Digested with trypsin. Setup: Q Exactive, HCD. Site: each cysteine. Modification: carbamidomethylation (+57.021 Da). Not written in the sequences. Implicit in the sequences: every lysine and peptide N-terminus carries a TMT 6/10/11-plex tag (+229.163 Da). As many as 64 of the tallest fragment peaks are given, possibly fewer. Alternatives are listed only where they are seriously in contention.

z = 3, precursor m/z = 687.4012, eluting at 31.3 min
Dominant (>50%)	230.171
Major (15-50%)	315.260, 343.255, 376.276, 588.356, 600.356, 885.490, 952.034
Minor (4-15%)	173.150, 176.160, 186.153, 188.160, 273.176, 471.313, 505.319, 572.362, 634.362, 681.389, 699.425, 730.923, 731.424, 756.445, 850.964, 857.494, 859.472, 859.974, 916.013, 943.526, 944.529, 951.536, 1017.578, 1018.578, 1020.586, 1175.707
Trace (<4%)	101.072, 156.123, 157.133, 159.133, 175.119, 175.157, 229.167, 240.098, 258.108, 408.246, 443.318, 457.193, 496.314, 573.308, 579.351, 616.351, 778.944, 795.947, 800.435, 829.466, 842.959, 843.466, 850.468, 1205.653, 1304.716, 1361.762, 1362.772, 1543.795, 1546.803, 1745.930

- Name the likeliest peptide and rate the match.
  IQEVGEPSKEEK, 0.99

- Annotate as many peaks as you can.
  101.072 Imm-Q; 230.171 cleaved tag; 240.098 internal QE-18; 258.108 internal QE; 315.260 a1; 343.255 b1; 376.276 y1; 443.318 a2; 471.313 b2; 496.314 y4^2+; 505.319 y2; 572.362 a3; 579.351 y6-18^2+; 588.356 y6^2+; 600.356 b3; 616.351 y3-18; 634.362 y3; 681.389 y8^2+; 699.425 b4; 730.923 y9^2+; 731.424 y9^2+ isotope; 756.445 b5; 800.435 internal PSKEE; 842.959 b11^2+; 843.466 b11^2+ isotope; 850.468 y11-18^2+; 850.964 y11-17^2+; 857.494 a6; 859.472 y11^2+; 859.974 y11^2+ isotope; 885.490 b6; 1175.707 y6; 1361.762 y8; 1362.772 y8 isotope

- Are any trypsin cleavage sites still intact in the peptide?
  Missed cleavages: 1; C-terminal to K9.

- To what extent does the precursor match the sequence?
  The m/z should be 687.3996 in theory, so the error is +2.3 ppm.

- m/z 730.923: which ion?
  The peak at m/z 730.923 is the ion y9^2+, which here means the last 9 residues (VGEPSKEEK), charge 2+.

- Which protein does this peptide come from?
  Translocation protein SEC62 (Sec62, Q8BU14), residues 11 to 22.